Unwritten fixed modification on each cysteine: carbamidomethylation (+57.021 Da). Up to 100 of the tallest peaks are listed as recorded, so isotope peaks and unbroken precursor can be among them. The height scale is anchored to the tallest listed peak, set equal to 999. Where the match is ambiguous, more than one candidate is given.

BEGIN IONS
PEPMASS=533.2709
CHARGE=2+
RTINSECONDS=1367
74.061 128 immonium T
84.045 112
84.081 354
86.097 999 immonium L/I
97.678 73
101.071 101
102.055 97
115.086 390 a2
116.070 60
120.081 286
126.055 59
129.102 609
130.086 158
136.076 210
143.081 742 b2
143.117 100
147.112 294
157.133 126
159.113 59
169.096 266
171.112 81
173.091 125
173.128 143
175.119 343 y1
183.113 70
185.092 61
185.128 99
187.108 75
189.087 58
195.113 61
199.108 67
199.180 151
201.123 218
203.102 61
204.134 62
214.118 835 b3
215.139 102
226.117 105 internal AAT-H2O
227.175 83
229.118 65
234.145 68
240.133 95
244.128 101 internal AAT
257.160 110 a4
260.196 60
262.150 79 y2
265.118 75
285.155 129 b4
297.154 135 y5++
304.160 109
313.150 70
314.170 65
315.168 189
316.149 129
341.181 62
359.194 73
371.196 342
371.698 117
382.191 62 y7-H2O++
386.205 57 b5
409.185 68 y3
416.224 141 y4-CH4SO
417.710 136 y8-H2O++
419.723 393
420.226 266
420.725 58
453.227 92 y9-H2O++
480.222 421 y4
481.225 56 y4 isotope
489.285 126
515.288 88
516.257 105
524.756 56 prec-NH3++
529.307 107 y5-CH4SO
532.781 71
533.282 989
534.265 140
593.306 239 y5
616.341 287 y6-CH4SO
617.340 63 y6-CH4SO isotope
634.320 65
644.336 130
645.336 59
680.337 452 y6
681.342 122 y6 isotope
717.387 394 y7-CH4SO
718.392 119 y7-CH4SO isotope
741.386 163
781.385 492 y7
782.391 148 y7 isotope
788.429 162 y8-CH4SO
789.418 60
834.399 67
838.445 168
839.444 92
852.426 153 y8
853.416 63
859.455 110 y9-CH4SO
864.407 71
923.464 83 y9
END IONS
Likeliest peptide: AAAATSIAM[+15.9949]SR 0.99
Modifications: oxidation on M9
Elemental formula: C42H76N14O16S
Calculated monoisotopic mass: 1064.5284 Da
Backbone bonds with an ion: 9 of 10
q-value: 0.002
Source protein: Alpha-2-antiplasmin (SERPINF2, P08697)
Position in protein: 393-403
Measured neutral mass: 1064.527 Da
Specificity: one end was not made by the enzyme

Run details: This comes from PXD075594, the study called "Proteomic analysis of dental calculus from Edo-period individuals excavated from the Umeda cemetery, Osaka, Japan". Taxon: Homo sapiens. Recorded for this sample: material: dental calculus (archaeological). Protease: trypsin. Spectra were acquired by HCD fragmentation; the instrument was Q Exactive Plus.